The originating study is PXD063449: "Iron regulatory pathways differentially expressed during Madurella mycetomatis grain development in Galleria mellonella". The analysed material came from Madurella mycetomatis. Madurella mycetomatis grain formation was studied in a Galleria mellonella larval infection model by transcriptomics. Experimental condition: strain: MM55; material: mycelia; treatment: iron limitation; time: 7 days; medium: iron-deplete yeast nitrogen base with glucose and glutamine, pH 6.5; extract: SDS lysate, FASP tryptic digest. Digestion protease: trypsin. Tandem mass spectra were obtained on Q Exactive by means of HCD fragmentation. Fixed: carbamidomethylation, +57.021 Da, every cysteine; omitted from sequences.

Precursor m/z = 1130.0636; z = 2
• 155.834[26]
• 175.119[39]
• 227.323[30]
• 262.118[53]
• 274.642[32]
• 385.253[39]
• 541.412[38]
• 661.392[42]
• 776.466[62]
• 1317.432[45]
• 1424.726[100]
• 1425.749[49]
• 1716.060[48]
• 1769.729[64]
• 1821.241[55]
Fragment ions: y1 +R = 175.119; y6 = 776.466; y13 = 1424.726; b2 +FN = 262.118
Match: FNFANQLGFGSNADFVELLR
Confidence in the match: 0.60
Runners-up: anything else - 0.40